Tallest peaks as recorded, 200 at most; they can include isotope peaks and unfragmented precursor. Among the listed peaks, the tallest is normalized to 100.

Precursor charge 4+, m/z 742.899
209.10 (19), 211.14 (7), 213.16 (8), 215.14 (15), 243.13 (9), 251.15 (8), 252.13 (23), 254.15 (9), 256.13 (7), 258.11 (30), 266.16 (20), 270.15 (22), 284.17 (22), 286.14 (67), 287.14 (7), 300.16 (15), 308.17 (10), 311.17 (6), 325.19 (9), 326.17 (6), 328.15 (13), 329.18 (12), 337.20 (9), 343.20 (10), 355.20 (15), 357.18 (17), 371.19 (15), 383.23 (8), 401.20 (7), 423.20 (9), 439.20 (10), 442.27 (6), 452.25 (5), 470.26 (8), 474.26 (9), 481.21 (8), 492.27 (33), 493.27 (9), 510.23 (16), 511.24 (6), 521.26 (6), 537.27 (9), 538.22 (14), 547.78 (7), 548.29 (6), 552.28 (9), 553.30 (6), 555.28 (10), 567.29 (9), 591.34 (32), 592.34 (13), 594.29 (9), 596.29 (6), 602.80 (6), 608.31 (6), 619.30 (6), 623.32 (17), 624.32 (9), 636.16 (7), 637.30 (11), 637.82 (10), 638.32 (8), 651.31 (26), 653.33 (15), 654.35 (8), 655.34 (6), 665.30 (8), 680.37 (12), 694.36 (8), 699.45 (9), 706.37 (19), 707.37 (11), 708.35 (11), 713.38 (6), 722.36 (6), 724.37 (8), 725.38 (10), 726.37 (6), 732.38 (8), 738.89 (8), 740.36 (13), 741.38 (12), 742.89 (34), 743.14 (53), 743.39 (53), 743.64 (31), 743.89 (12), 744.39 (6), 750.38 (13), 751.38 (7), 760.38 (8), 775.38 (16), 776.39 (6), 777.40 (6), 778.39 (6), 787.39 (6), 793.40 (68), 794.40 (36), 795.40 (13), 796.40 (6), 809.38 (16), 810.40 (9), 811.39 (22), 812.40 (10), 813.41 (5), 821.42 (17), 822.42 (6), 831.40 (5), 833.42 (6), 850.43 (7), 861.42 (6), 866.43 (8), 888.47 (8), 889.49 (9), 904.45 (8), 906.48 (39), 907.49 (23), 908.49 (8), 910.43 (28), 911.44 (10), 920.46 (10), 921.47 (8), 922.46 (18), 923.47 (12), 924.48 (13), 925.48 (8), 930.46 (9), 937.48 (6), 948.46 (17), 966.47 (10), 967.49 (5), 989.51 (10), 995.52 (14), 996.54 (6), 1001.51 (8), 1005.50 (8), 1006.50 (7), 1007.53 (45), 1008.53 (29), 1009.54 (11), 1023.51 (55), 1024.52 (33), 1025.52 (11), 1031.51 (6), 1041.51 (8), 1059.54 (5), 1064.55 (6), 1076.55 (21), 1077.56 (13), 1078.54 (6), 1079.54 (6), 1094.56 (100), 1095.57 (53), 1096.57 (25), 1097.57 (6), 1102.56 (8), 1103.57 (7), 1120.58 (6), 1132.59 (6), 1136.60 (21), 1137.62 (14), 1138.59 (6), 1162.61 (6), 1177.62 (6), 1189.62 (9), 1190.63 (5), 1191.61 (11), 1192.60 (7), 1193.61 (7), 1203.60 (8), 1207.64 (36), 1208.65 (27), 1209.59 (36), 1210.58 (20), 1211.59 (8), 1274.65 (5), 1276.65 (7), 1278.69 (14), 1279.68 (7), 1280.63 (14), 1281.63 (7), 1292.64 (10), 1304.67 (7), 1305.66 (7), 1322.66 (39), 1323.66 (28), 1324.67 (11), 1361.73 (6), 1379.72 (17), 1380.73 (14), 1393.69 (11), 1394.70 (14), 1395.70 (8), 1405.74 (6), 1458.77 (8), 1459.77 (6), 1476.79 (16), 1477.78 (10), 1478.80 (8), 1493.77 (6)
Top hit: VADALTTAVGHLDDLPTALSTLSDVHAHK
Assignment confidence: 99%
Protein: Hemoglobin subunit alpha (HBA, P01947)
Protein positions: 63-91
Species: Cavia porcellus
Precursor neutral mass: 2967.567 Da
Matched peaks: 252.13 [int(PTA-H2O)], 258.11 [int(ADA)], 266.16 [y2-H2O], 270.15 [int(PTA)], 284.17 [y2], 286.14 [b3], 287.14 [b3 isotope], 300.16 [int(DAL)], 308.17 [int(GHL)], 326.17 [int(DLP)], 329.18 [a4], 357.18 [b4], 371.19 [int(ADAL)], 383.23 [int(LPTA)], 401.20 [int(DALT)], 423.20 [int(GHLD)], 439.20 [int(SDVH)], 442.27 [a5], 452.25 [b5-H2O], 470.26 [b5], 474.26 [y4-H2O], 481.21 [int(HLDD)], 492.27 [y4], 493.27 [y4 isotope], 547.78 [y10(2+)], 548.29 [y10(2+) isotope], 553.30 [b6-H2O], 591.34 [y5], 592.34 [y5 isotope], 654.35 [b7-H2O], 706.37 [y6], 707.37 [y6 isotope], 725.38 [b8-H2O], 738.89 [y14(2+)], 742.89 [parent(4+)], 743.14 [parent(4+) isotope], 743.39 [parent(4+) 2nd isotope], 743.64 [parent(4+) 3rd isotope], 775.38 [y7-H2O], 776.39 [y7-H2O isotope], 777.40 [y7-H2O 2nd isotope], 793.40 [y7], 794.40 [y7 isotope], 888.47 [y8-H2O], 906.48 [y8], 907.49 [y8 isotope], 908.49 [y8 2nd isotope], 989.51 [y9-H2O], 1007.53 [y9], 1008.53 [y9 isotope], 1009.54 [y9 2nd isotope], 1076.55 [y10-H2O], 1077.56 [y10-H2O isotope], 1094.56 [y10], 1095.57 [y10 isotope], 1096.57 [y10 2nd isotope], 1097.57 [y10 3rd isotope], 1189.62 [b24(2+)], 1207.64 [y11], 1208.65 [y11 isotope], 1278.69 [y12], 1279.68 [y12 isotope], 1361.73 [y13-H2O], 1379.72 [y13], 1380.73 [y13 isotope], 1458.77 [y14-H2O], 1459.77 [y14-H2O isotope], 1476.79 [y14]

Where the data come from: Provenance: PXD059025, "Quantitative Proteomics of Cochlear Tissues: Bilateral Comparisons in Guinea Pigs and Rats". The study covers Rattus norvegicus and Cavia porcellus. Recorded for this sample: run type: fraction series; material: cochlea (whole tissue); health: healthy; extract: SDS-PAGE in-gel trypsin digest; fraction: gel slice 3. Protein cleavage by trypsin. How were the spectra acquired? On Q Exactive, using HCD.